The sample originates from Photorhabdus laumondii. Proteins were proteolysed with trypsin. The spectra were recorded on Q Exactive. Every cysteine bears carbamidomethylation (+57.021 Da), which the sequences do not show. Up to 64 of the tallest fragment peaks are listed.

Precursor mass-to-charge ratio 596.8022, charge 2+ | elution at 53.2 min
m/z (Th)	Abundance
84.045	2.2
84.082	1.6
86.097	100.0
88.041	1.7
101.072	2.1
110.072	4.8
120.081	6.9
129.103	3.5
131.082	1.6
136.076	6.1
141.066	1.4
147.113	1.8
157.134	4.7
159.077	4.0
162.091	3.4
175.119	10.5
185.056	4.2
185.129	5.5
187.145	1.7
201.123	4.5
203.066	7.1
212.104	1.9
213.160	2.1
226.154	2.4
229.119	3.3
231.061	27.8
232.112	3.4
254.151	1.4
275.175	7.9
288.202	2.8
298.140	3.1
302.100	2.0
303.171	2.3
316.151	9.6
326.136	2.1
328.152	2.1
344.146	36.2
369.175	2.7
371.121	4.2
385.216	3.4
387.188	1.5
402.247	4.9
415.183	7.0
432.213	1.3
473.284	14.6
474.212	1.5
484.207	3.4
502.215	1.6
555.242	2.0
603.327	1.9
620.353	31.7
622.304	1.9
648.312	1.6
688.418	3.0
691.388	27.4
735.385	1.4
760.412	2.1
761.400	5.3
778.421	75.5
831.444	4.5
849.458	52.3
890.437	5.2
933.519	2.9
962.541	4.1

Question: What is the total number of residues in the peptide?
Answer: Residues: 11.

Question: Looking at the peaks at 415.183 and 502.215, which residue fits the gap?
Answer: Observed difference: 87.032. Matching residue: serine (S). Residue mass: 87.032.

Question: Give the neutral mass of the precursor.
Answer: (m/z − 1.00728) × 2 = 1191.590 Da.

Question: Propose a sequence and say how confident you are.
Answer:
1. DDLASAFANLR (very high, 99%)

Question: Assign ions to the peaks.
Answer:
175.12 y_1+
288.20 y_2+
402.25 y_3+
473.28 y_4+
620.35 y_5+
691.39 y_6+
778.42 y_7+
849.46 y_8+
962.54 y_9+
231.06 b_2+
344.15 b_3+
415.18 b_4+
502.22 b_5+
385.22 y_3-NH3+
603.33 y_5-NH3+
760.41 y_7-H2O+
761.40 y_7-NH3+
831.44 y_8-H2O+
326.14 b_3-H2O+
484.21 b_5-H2O+
555.24 b_6-H2O+
88.04 a_1+
203.07 a_2+
316.15 a_3+
387.19 a_4+
131.08 int. AS-CO
141.07 int. AS-H2O
157.13 int. LA-CO
159.08 int. AS
185.13 int. LA
201.12 int. DL-CO
229.12 int. DL
86.10 L/I immonium
120.08 F immonium

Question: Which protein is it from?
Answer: ATP-grasp domain-containing protein (GPY51_02720, A0A6L9JM75), residues 168 to 178.